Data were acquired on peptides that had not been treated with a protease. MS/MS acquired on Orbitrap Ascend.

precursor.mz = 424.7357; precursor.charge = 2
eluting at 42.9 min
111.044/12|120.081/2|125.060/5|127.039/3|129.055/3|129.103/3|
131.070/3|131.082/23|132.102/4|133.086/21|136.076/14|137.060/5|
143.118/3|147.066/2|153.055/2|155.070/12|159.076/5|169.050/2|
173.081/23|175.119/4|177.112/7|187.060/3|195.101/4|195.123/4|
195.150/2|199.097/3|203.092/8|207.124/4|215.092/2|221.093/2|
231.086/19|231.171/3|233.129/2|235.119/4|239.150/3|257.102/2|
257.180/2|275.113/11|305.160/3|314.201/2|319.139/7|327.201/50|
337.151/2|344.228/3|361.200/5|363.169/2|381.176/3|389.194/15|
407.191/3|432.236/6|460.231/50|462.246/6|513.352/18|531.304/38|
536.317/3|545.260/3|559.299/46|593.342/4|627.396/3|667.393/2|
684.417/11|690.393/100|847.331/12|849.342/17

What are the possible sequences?
SAPGPHAVL 95%

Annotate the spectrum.
mz,ion
131.08,a2
132.10,y1
159.08,b2
231.17,y2
389.19,int PGPH
460.23,int PGPHA
536.32,y5
559.30,int PGPHAV
593.34,y6
690.39,y7